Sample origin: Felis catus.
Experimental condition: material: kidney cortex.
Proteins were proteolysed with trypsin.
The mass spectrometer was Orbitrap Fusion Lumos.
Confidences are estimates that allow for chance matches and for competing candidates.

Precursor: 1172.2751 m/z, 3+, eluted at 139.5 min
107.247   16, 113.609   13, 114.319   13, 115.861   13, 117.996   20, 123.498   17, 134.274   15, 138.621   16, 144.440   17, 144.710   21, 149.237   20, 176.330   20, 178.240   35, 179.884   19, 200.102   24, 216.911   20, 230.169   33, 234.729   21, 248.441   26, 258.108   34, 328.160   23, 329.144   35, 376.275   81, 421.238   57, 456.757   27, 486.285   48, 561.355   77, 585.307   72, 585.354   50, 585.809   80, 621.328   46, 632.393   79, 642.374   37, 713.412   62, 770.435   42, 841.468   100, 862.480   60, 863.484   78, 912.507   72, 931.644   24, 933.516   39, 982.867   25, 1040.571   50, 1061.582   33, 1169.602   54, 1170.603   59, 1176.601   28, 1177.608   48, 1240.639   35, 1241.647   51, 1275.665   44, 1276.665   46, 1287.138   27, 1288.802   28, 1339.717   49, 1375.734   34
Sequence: [TMT6plex]-QQVQGAAQEAVTAAGSSAQQVVDQATEAGQK[TMT6plex] (0.99)
Modifications: a TMT 6/10/11-plex tag on the N-terminus and a TMT 6/10/11-plex tag on K31 | Elemental formula: C140[13C]8H246N42[15N]2O54 | Calculated mass: 3513.8065 Da | Share of listed intensity explained: 59% | Bond coverage: 18 of 30 | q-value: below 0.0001 | Species: Felis catus | Measured neutral mass: 3513.803 Da
Explained peaks: 200.102 int. AQ; 230.169 cleaved tag; 258.108 int. QE; 328.160 int. AQQ; 329.144 int. AQE; 376.275 y1; 486.285 b2; 561.355 y3; 585.354 b3; 632.393 y4; 713.412 b4; 770.435 b5; 841.468 b6; 862.480 y6; 912.507 b7; 933.516 y7; 1040.571 b8; 1061.582 y8; 1169.602 b9; 1170.603 b9 M+1; 1176.601 y9; 1240.639 b10; 1241.647 b10 M+1; 1275.665 y10; 1276.665 y10 M+1; 1339.717 b11